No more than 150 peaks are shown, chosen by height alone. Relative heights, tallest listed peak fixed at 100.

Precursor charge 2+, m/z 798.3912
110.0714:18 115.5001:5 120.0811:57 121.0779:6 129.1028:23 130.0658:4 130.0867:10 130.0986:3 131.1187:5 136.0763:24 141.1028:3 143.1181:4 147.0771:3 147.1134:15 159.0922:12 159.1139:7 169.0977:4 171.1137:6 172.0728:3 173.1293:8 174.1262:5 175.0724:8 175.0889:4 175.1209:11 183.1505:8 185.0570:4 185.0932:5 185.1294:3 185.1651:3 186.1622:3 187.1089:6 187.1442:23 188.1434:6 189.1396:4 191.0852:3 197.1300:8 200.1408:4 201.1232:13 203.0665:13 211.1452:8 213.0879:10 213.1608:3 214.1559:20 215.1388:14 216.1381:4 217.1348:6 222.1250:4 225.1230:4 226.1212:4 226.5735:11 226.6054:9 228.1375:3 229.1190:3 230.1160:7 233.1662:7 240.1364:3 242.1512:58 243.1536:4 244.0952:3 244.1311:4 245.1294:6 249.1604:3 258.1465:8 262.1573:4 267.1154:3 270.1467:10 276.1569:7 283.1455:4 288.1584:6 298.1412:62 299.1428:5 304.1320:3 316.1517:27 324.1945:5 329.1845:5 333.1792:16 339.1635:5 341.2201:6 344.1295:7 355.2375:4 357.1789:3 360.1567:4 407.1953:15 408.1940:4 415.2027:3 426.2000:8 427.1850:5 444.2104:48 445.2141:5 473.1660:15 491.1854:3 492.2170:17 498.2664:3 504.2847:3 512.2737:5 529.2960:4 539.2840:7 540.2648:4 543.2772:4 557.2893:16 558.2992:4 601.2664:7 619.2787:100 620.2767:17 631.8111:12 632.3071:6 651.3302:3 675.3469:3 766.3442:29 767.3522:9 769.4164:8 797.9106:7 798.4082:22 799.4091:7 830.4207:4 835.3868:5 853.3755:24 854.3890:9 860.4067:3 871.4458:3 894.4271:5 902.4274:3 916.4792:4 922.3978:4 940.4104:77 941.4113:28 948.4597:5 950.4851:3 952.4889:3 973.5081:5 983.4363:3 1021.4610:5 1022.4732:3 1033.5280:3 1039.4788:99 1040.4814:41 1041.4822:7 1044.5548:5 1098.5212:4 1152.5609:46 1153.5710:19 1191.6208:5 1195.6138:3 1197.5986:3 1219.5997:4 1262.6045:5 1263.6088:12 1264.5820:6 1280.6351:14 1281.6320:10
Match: DSIQIVSSFPDMEK
Assignment confidence: 99%
Theoretical neutral mass: 1594.7549 Da
Precursor error: +8.1 ppm
Bond coverage: 11 of 13
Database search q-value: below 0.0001
Measured neutral mass: 1594.768 Da
Fragment matches:
147.1134  y1
276.1569  y2
407.1953  y3
619.2787  y5
766.3442  y6
853.3755  y7
427.1850  y7(2+)
940.4104  y8
1039.4788  y9
1152.5609  y10
1280.6351  y11
203.0665  b2
316.1517  b3
444.2104  b4
557.2893  b5
830.4207  b8
129.1028  y1-H2O
130.0867  y1-NH3
258.1465  y2-H2O
601.2664  y5-H2O
922.3978  y8-H2O
1021.4610  y9-H2O
1262.6045  y11-H2O
1263.6088  y11-NH3
631.8111  y11-H2O(2+)
185.0570  b2-H2O
298.1412  b3-H2O
426.2000  b4-H2O
539.2840  b5-H2O
540.2648  b5-NH3
175.0724  a2
288.1584  a3
529.2960  a5
159.1139  int(VS-CO)
169.0977  int(VS-H2O)
173.1293  int(SI-CO)
185.0932  int(PD-CO)
185.1651  int(IV-CO)
187.1089  int(VS)
201.1232  int(SI)
213.0879  int(PD)
213.1608  int(IV)
214.1559  int(IQ-CO)
217.1348  int(FP-CO)
242.1512  int(IQ)
245.1294  int(FP)
329.1845  int(SIQ)
341.2201  int(QIV)
344.1295  int(PDM)
355.2375  int(IQI)
360.1567  int(FPD)
120.0811  imm F
243.1536  int(IQ) iso1
299.1428  b3-H2O iso1
445.2141  b4 iso1
620.2767  y5 iso1
632.3071  y11-H2O(2+) iso1
767.3522  y6 iso1
941.4113  y8 iso1
1022.4732  y9-H2O iso1
1040.4814  y9 iso1
1041.4822  y9 iso2
1153.5710  y10 iso1
1281.6320  y11 iso1

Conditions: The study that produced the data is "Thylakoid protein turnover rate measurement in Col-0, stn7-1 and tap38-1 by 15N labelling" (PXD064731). The biological source of the sample is Arabidopsis thaliana. Sample conditions: strain: Col-0; genotype: wild type; treatment: 15N metabolic labelling. Digestion of the proteins employed trypsin. Acquisition: HCD on Orbitrap Exploris 240.